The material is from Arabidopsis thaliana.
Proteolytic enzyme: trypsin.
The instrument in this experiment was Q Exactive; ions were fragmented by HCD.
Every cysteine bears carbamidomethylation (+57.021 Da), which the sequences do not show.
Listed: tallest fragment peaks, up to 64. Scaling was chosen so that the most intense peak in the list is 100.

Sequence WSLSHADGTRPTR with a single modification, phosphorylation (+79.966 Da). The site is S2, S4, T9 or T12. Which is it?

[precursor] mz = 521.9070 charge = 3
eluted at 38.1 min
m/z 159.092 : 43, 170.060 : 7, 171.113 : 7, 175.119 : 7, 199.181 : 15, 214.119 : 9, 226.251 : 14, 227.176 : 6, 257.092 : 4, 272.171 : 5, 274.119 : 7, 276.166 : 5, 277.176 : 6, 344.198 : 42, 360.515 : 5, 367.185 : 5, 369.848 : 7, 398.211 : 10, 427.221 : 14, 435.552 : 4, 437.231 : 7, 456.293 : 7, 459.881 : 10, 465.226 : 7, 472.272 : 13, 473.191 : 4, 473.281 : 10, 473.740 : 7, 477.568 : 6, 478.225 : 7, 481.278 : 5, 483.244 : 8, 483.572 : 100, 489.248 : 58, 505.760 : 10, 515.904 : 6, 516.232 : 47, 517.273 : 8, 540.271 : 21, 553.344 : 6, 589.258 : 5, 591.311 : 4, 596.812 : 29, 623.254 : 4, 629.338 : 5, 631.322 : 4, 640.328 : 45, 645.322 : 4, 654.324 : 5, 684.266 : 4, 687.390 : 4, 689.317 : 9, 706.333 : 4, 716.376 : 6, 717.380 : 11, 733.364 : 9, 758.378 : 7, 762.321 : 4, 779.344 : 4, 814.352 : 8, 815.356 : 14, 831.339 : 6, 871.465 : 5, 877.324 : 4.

b2+ at 274.119 and y10++ at 589.258 can be matched with the modification on S4, but not with it on S2. S4 accounts for y6++ at 344.198, y8++ at 437.231 and y9++ at 505.760, which T9 cannot do. Judged by y6++ at 344.198, y8++ at 437.231 and y9++ at 505.760, the fit is to S4 and not to T12. Result: site S4, WSLS(ph)HADGTRPTR.

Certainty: high, 99%
Ion assignments:
- 159.092: immonium W
- 175.119: y1+
- 274.119: b2+
- 276.166: y2+
- 344.198: y6++
- 437.231: y8++
- 459.881: y12+++
- 489.248: parent-H3PO4+++
- 505.760: y9++
- 515.904: parent-H2O+++
- 516.232: parent-NH3+++
- 540.271: y10-H3PO4++
- 589.258: y10++
- 596.812: y11-H3PO4++
- 640.328: y12-H3PO4++
- 687.390: y6+
- 689.317: y12++
- 779.344: b7-H3PO4+
- 877.324: b7+